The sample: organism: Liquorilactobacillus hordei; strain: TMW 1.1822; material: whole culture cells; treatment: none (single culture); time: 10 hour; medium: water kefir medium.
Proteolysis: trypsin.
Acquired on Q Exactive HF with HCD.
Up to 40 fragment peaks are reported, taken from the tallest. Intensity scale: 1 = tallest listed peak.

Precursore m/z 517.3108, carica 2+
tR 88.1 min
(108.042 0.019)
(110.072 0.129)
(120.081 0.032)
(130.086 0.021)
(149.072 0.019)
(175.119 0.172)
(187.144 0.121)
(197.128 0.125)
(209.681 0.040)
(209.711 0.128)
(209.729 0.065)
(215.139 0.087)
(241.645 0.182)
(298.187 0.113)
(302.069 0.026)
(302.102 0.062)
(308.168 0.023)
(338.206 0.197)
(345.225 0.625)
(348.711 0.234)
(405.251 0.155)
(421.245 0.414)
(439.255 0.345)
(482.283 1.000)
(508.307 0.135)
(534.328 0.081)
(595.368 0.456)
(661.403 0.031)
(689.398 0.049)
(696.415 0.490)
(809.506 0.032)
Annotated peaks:
- y4, 482.28
- y3, 345.23
- y6, 696.42
- y5, 595.37
- b4-H2O, 421.25
- b4, 439.26
- y6^2, 348.71
- b3, 338.21
- y4^2, 241.65
- y1, 175.12
- y7^2, 405.25
- precursor-H2O^2, 508.31
- H immonium, 110.07
- a2, 197.13
- LT-CO internal, 187.14
- y5^2, 298.19
- LT internal, 215.14
- b5-H2O, 534.33
- b6, 689.40
- y7, 809.51
- a6, 661.40
Candidate: (-17.03)-QLLTLHGIR (confident, 99%)
Molecular formula: C47H80N14O12 | Calculated monoisotopic mass: 1032.6080 Da | Matched intensity: 92% | Protein: D-alanine--D-alanine ligase (ddl, A0A3Q8C9A4) | Measured neutral mass: 1032.607 Da | Residues whose order the peaks leave open: Q1-L2, G7-I8